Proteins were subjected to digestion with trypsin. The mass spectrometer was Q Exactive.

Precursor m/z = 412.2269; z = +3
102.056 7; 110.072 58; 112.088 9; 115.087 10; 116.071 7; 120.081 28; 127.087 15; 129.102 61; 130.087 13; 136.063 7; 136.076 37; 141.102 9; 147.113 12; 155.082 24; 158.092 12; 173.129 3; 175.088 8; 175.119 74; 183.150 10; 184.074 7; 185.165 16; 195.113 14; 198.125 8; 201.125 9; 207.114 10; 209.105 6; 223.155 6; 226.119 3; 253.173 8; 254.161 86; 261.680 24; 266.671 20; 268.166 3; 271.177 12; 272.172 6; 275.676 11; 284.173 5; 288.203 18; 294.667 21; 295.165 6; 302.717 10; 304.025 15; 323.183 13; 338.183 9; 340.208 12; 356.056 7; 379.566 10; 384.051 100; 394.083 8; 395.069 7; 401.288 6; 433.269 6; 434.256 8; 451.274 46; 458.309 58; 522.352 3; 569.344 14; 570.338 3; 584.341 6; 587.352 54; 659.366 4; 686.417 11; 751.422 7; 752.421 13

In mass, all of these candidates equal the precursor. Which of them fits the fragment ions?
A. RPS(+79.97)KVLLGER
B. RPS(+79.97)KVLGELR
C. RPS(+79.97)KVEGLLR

C

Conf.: confident
Peak annotations:
* 102.056 = Imm-E
* 112.088 = Imm-R-NH3
* 158.092 = y1-NH3
* 175.119 = y1
* 254.161 = b2
* 271.177 = y2-NH3
* 275.676 = b5-H3PO4^2
* 288.203 = y2
* 323.183 = b3-H3PO4
* 379.566 = precursor-H3PO4^3
* 401.288 = y3
* 451.274 = b4-H3PO4
* 458.309 = y4
* 569.344 = y5-H2O
* 587.352 = y5
* 686.417 = y6